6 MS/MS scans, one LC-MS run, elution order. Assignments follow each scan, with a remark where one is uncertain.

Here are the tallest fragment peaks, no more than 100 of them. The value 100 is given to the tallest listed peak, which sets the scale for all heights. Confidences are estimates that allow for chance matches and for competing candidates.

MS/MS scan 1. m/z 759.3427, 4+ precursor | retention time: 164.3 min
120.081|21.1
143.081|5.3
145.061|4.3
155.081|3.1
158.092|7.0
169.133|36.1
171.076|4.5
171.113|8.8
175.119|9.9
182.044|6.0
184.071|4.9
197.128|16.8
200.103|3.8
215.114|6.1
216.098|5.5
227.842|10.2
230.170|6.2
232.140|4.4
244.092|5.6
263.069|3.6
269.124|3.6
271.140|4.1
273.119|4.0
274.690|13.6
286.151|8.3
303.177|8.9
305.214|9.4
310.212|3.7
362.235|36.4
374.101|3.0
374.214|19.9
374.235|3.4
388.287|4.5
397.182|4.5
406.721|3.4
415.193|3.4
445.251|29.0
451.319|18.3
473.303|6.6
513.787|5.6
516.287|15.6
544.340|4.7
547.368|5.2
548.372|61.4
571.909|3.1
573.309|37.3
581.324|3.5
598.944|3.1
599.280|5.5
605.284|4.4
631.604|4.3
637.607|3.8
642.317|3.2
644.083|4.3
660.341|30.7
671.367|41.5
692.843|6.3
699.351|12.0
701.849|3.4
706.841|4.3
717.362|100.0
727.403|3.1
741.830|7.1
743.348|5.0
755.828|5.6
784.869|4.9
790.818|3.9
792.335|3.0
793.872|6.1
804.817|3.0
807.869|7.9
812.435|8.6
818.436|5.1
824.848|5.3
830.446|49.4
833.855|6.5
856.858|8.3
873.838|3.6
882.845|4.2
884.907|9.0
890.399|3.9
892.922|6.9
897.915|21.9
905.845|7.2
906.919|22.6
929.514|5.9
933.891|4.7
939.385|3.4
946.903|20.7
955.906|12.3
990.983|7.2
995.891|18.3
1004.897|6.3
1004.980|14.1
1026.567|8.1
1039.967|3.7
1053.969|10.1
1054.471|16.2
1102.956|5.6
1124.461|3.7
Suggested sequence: [+304.2071]-GPPDFS[+79.9663]S[+79.9663]DEEREPTPVLGSGAAAAGR
Assignment confidence: almost certain, 98%
Lower-ranked matches: none
Calculated mass: 3033.3443 Da
Matched intensity: 62%
From protein: Lamina-associated polypeptide 2, isoform alpha (TMPO, P42166)
Matched peaks: 120.081 imm. F | 143.081 int AA | 145.061 int GS | 158.092 y1-NH3 | 169.133 int PV-CO | 171.113 int LG | 175.119 y1 | 197.128 int PV | 200.103 int GAA | 215.114 y2-NH3 | 216.098 int SGA | 232.140 y2 | 271.140 int GAAA | 273.119 int GSGA | 286.151 y3-NH3 | 303.177 y3 | 305.214 cleaved tag | 310.212 int PVL | 362.235 b1 | 374.214 y4 | 397.182 int EER-H2O | 406.721 y10-H2O^2 | 415.193 int EER | 445.251 y5 | 513.787 y12^2 | 516.287 y6 | 573.309 y7 | 660.341 y8 | 671.367 b4 | 699.351 y9-H2O | 717.362 y9 | 792.335 b11-H3PO4^2 | 812.435 y10-H2O | 818.436 b5 | 830.446 y10 | 856.858 b12-H3PO4^2 | 905.845 b12^2 | 929.514 y11 | 955.906 b14-H3PO4^2 | 995.891 b14-H2O^2 | 1004.897 b14^2 | 1026.567 y12 | 1053.969 b16-H3PO4^2 | 1054.471 b16-H3PO4^2 isotope | 1102.956 b16^2

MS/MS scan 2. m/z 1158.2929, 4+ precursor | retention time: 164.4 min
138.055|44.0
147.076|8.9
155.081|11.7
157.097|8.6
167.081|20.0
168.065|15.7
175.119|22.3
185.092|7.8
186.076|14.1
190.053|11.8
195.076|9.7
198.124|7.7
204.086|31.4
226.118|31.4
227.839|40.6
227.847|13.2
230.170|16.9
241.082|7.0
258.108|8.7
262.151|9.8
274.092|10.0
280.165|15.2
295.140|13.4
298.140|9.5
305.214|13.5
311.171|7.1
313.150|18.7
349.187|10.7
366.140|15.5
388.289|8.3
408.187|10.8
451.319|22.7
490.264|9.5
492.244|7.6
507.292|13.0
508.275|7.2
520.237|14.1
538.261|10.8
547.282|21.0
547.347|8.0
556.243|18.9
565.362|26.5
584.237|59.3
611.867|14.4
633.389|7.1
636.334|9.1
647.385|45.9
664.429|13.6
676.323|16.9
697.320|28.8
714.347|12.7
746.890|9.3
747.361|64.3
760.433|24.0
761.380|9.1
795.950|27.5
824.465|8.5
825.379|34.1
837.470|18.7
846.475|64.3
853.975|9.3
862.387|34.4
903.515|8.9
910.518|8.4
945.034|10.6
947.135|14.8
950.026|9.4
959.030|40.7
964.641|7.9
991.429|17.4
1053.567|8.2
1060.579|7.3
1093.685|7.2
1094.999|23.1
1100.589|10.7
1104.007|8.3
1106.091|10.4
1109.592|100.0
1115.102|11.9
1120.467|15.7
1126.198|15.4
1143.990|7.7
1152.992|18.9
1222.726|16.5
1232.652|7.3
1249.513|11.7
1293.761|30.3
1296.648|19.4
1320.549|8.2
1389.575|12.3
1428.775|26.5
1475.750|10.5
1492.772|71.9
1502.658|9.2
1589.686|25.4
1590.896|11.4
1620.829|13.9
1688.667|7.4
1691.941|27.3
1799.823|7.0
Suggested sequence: [+304.2071]-NK[+304.2071]IEEAPEATPQPSQPGPS[+79.9663]S[+79.9663]PISLSAEEENAEGEVSR
Assignment confidence: about even, 55%
Lower-ranked matches: [+304.2071]-NK[+304.2071]IEEAPEATPQPS[+79.9663]QPGPSS[+79.9663]PISLSAEEENAEGEVSR (less likely, 20%); [+304.2071]-NK[+304.2071]IEEAPEATPQPSQPGPSS[+79.9663]PIS[+79.9663]LSAEEENAEGEVSR (less likely, 5%)
The doubt is over which residue is modified.
Matched peaks for the leading candidate: 175.119 y1 | 258.108 int AEG | 262.151 y2 | 295.140 int QPS-H2O | 298.140 int EAP | 305.214 cleaved tag | 313.150 int QPS | 490.264 y4 | 538.261 int PQPSQ | 547.282 y5 | 547.347 b4^2 | 611.867 b5^2 | 647.385 b6^2 | 676.323 y6 | 747.361 y7 | 760.433 b8^2 | 795.950 b9^2 | 837.470 b10-H2O^2 | 846.475 b10^2 | 950.026 b12-H2O^2 | 959.030 b12^2 | 964.641 b3 | 1093.685 b4 | 1106.091 b15-H2O^2 | 1115.102 b15^2 | 1222.726 b5 | 1293.761 b6 | 1389.575 y13-NH3 | 1502.658 y14-NH3 | 1589.686 y15-NH3 | 1590.896 b9 | 1691.941 b10 | 1799.823 y17-NH3

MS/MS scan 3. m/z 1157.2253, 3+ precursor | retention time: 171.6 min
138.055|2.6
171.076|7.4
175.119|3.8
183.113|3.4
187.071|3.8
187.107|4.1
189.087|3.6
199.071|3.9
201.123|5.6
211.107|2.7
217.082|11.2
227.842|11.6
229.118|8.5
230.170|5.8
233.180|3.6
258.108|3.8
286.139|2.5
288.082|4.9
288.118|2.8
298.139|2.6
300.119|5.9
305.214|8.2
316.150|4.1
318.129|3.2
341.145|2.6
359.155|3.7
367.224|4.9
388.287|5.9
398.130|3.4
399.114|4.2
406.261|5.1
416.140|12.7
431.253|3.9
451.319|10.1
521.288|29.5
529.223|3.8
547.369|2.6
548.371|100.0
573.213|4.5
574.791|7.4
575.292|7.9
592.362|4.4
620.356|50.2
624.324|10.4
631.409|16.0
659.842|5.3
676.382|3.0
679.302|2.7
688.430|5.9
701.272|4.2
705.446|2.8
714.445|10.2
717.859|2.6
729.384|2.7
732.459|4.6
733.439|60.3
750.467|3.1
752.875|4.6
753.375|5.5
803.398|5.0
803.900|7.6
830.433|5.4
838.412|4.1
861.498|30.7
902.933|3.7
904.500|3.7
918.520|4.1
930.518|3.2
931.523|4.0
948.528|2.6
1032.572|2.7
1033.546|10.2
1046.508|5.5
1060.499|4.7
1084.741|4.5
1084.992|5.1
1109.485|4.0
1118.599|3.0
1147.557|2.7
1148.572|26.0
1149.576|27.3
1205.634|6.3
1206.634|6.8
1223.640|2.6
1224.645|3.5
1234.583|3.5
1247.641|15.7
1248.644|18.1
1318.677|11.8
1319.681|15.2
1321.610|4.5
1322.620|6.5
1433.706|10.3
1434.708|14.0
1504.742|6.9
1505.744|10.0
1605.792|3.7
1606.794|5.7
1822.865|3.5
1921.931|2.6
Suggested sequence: [+304.2071]-TDVIQGDDVADATSEVEVSSTSETT[+79.9663]PK[+304.2071]
Assignment confidence: almost certain, 99%
Lower-ranked matches: none
Calculated mass: 3468.6530 Da
Matched intensity: 75%
From protein: E3 SUMO-protein ligase RanBP2 (RANBP2, P49792)
Matched peaks: 171.076 int TS-H2O | 187.071 int AD | 187.107 int VS | 189.087 int TS | 199.071 int SE-H2O | 201.123 int EV-CO | 211.107 int EV-H2O | 217.082 int SE | 229.118 int EV | 258.108 int ADA | 286.139 int DVA | 288.082 int GDD | 288.118 int DAT | 298.139 int SEV-H2O | 300.119 int TSE-H2O | 305.214 cleaved tag | 316.150 int SEV | 318.129 int TSE | 359.155 int ADAT | 406.261 b1 | 416.140 int QGDD | 431.253 y5-H3PO4^2 | 451.319 y1 | 521.288 b2 | 548.371 y2 | 592.362 a3 | 620.356 b3 | 631.409 y3-H3PO4 | 705.446 a4 | 729.384 y3 | 732.459 y4-H3PO4 | 733.439 b4 | 830.433 y4 | 861.498 b5 | 918.520 b6 | 948.528 y6-H3PO4 | 1033.546 b7 | 1046.508 y6 | 1147.557 y7 | 1148.572 b8 | 1149.576 b8 isotope | 1223.640 y9-H3PO4 | 1224.645 y9-H3PO4 isotope | 1234.583 y8 | 1247.641 b9 | 1248.644 b9 isotope | 1318.677 b10 | 1319.681 b10 isotope | 1321.610 y9 | 1322.620 y9 isotope | 1433.706 b11 | 1434.708 b11 isotope | 1504.742 b12 | 1505.744 b12 isotope | 1605.792 b13 | 1606.794 b13 isotope

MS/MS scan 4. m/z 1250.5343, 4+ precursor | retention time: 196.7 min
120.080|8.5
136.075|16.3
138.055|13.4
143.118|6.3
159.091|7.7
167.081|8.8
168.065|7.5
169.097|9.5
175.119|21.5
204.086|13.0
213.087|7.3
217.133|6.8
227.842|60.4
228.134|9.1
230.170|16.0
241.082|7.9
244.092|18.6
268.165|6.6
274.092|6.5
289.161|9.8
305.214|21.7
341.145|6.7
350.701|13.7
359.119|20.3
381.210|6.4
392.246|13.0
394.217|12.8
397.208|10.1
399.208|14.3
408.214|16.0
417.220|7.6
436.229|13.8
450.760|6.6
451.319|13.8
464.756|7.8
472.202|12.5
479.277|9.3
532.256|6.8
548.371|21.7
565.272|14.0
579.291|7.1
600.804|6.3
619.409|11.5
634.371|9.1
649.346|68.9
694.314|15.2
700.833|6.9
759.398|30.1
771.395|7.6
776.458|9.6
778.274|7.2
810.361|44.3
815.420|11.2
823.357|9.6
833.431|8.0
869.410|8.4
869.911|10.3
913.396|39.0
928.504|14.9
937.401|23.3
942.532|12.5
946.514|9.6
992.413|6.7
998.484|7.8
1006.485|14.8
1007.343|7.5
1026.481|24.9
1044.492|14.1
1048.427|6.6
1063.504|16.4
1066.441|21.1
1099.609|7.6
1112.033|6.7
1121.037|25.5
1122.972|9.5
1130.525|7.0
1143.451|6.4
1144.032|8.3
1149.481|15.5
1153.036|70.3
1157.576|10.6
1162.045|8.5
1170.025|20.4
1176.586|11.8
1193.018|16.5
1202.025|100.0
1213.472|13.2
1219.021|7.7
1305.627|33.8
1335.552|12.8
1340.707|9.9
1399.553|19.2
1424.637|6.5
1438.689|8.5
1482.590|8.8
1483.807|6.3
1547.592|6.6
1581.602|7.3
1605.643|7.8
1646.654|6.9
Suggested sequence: [+304.2071]-SSTS[+79.9663]PSIINEDVIINGHSHEDDNPFAEYM[+15.9949]WM[+15.9949]ENEEEFNR
Assignment confidence: more likely than not, 65%
Lower-ranked matches: [+304.2071]-SST[+79.9663]SPSIINEDVIINGHSHEDDNPFAEYM[+15.9949]WM[+15.9949]ENEEEFNR (less likely, 20%)
The doubt is over which residue is modified.
From protein: Polyadenylate-binding protein-interacting protein 2 (PAIP2, Q9BPZ3)
Matched peaks for the leading candidate: 120.080 imm. F | 136.075 imm. Y | 159.091 imm. W | 175.119 y1 | 289.161 y2 | 305.214 cleaved tag | 359.119 int NED | 392.246 b1 | 436.229 y3 | 472.202 int INED | 479.277 b2 | 565.272 y4 | 649.346 b4-H3PO4 | 694.314 y5 | 823.357 y6 | 833.431 b6-H3PO4 | 913.396 b6-H2O | 937.401 y7 | 946.514 b7-H3PO4 | 1026.481 b7-H2O | 1044.492 b7 | 1048.427 y8-H2O | 1066.441 y8 | 1149.481 y9-CH4SO | 1157.576 b8 | 1213.472 y9 | 1335.552 y10-CH4SO | 1399.553 y10 | 1482.590 y11-CH4SO

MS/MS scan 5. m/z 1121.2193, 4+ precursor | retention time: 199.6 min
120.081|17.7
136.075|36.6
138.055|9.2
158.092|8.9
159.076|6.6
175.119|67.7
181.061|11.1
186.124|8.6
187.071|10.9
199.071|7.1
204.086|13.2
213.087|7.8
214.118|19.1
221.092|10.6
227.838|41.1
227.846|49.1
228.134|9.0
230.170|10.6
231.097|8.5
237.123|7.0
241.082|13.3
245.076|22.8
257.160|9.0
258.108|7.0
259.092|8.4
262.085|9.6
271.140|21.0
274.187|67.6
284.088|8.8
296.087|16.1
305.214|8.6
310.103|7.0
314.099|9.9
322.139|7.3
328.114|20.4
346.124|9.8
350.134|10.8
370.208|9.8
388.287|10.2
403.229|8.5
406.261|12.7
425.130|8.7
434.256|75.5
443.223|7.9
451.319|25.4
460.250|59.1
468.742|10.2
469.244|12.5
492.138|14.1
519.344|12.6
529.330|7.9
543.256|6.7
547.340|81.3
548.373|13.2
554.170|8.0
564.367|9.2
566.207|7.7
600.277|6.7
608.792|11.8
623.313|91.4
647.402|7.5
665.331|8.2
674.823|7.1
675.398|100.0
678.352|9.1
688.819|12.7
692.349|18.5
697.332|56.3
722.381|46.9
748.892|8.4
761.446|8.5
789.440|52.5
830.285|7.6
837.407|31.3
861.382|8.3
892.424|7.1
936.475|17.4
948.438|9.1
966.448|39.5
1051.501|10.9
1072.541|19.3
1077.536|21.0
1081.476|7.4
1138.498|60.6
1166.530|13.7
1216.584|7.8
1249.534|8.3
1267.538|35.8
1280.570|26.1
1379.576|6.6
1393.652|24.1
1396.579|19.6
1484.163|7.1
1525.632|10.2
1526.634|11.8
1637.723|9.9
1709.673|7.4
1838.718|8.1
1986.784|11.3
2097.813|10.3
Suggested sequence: [+304.2071]-EIQNM[+15.9949]DDNIDETYGVNVQFES[+79.9663]DEEEGDEDVYGEVR
Assignment confidence: more likely than not, 80%
Lower-ranked matches: [+304.2071]-EIQNM[+15.9949]DDNIDET[+79.9663]YGVNVQFESDEEEGDEDVYGEVR (less likely, 15%)
The doubt is over which residue is modified.
From protein: U5 small nuclear ribonucleoprotein 200 kDa helicase (SNRNP200, O75643)
Matched peaks for the leading candidate: 120.081 imm. F | 136.075 imm. Y | 158.092 y1-NH3 | 159.076 int EG-CO | 175.119 y1 | 186.124 int VN-CO | 187.071 int EG | 213.087 int ET-H2O | 214.118 int VN | 221.092 int YG | 228.134 int NI | 231.097 int ET | 241.082 int EE-H2O | 245.076 int DE | 257.160 y2-NH3 | 259.092 int EE | 262.085 int NM[+15.9949] | 271.140 int GVN | 274.187 y2 | 305.214 cleaved tag | 322.139 int TYG | 328.114 int DET-H2O | 346.124 int DET | 350.134 int YGE | 370.208 int GVNV | 403.229 y3 | 406.261 a1 | 434.256 b1 | 443.223 y4-NH3 | 460.250 y4 | 492.138 int NM[+15.9949]DD | 519.344 a2 | 529.330 b2-H2O | 547.340 b2 | 623.313 y5 | 647.402 a3 | 675.398 b3 | 722.381 y6 | 761.446 a4 | 789.440 b4 | 837.407 y7 | 936.475 b5 | 948.438 y8-H2O | 966.448 y8 | 1051.501 b6 | 1081.476 y9 | 1138.498 y10 | 1166.530 b7 | 1249.534 y11-H2O | 1267.538 y11 | 1280.570 b8 | 1393.652 b9 | 1396.579 y12 | 1525.632 y13 | 1526.634 y13 isotope | 1637.723 b11 | 1709.673 y15-H3PO4 | 1838.718 y16-H3PO4

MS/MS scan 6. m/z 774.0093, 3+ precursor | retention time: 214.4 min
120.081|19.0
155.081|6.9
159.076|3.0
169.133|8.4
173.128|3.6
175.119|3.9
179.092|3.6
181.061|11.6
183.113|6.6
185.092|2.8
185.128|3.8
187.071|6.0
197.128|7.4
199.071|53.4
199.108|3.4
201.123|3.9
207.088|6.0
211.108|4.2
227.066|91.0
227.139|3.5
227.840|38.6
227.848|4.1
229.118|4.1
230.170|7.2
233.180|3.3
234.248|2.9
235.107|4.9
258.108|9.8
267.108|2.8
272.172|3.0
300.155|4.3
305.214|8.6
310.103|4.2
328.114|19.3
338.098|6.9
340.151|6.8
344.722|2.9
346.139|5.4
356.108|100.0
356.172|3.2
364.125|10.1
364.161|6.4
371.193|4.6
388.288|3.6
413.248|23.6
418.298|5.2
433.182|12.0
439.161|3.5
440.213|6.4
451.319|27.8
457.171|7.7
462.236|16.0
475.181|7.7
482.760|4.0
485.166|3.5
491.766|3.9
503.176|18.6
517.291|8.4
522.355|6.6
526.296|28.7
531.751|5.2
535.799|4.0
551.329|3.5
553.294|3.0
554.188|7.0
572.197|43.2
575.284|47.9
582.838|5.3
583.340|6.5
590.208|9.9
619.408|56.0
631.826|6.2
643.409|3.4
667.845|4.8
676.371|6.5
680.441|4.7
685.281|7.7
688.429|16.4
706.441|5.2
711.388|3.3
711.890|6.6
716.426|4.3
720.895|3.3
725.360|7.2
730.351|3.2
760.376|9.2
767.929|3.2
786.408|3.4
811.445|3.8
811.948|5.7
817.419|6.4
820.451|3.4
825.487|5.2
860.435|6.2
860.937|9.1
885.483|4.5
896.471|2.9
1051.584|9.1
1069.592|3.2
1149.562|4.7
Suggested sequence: [+42.0106]-S[+79.9663]DEFSLADALPEHS[+79.9663]PAK[+304.2071]
Assignment confidence: almost certain, 99%
Lower-ranked matches: none
Calculated mass: 2319.0034 Da
Matched intensity: 58%
From protein: MAPK-interacting and spindle-stabilizing protein-like (MAPK1IP1L, Q8NDC0)
Matched peaks: 120.081 imm. F | 159.076 int AD-CO | 173.128 int SL-CO | 183.113 int SL-H2O | 185.128 int LA | 187.071 int AD | 201.123 int SL | 227.066 b2-H3PO4 | 235.107 int FS | 258.108 int ADA | 267.108 int EH | 300.155 int LAD | 305.214 cleaved tag | 344.722 y4-H3PO4^2 | 356.108 b3-H3PO4 | 364.161 int PEH | 371.193 int LADA | 413.248 y5-H3PO4^2 | 451.319 y1 | 462.236 y5^2 | 503.176 b4-H3PO4 | 522.355 y2 | 526.296 y7-H3PO4^2 | 575.284 y7^2 | 582.838 y8-H3PO4^2 | 583.340 y8-H3PO4^2 isotope | 590.208 b5-H3PO4 | 619.408 y3 | 631.826 y8^2 | 688.429 y4-H3PO4 | 711.388 y11-H3PO4^2 | 760.376 y11^2 | 767.929 y12-H3PO4^2 | 786.408 y4 | 811.445 y13-H3PO4^2 | 811.948 y13-H3PO4^2 isotope | 825.487 y5-H3PO4 | 860.435 y13^2 | 860.937 y13^2 isotope | 1051.584 y7-H3PO4 | 1149.562 y7

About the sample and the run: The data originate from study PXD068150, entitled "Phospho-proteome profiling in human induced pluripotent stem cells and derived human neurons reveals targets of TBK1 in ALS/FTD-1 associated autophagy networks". Sampled organism(s): Homo sapiens. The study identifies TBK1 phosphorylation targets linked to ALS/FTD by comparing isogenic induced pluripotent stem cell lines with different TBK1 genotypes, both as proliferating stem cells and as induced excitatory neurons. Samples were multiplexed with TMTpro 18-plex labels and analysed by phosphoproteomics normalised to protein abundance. Sample conditions: method: TMTpro 18-plex, Orbitrap HCD MS2. Peptides were produced with trypsin as the protease. The experiment used HCD for fragmentation.